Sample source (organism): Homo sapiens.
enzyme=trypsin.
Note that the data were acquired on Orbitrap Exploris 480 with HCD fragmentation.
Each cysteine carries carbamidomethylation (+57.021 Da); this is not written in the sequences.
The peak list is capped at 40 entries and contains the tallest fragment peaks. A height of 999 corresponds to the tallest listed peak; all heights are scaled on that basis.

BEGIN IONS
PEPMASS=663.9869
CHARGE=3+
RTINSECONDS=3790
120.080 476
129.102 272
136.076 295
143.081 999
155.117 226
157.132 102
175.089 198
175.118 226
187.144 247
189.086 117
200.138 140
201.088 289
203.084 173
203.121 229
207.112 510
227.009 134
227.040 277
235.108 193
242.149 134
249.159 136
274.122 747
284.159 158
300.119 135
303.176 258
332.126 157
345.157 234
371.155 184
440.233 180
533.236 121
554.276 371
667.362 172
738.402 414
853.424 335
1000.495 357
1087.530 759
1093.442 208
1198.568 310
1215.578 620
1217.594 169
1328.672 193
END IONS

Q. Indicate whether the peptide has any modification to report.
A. Yes: carbamylation on the N-terminus.

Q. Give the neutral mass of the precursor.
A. Computed: 1988.939 Da. Method: (m/z − 1.00728) × 3.

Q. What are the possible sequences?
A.
  [Carbamyl]-VMAESTIQSFDAINHQR, 90%

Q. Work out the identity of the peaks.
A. 143.081 = b1, 1087.530 = y9, 274.122 = b2, 1215.578 = y10, 207.112 = int. SF-28, 120.080 = immonium F, 738.402 = y6, 554.276 = y4, 1000.495 = y8, 853.424 = y7, 1198.568 = y10-17, 201.088 = int. AE, 303.176 = y2, 345.157 = b3, 175.118 = y1, 175.089 = int. MA-28, 1328.672 = y11, 235.108 = int. SF, 440.233 = y3, 203.084 = int. MA, 667.362 = y5, 332.126 = int. MAE, 242.149 = int. IQ, 189.086 = int. ST

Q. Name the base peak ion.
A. m/z 143.081, ion b1, the first residue (V), charge 1+.

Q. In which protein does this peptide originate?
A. Paternally-expressed gene 3 protein (PEG3, Q9GZU2), residues 801 to 817.

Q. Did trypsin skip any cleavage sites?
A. Zero.

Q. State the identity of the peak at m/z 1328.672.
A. The m/z 1328.672 peak is y11, meaning the last 11 residues (IQSFDAINHQR), charge 1+.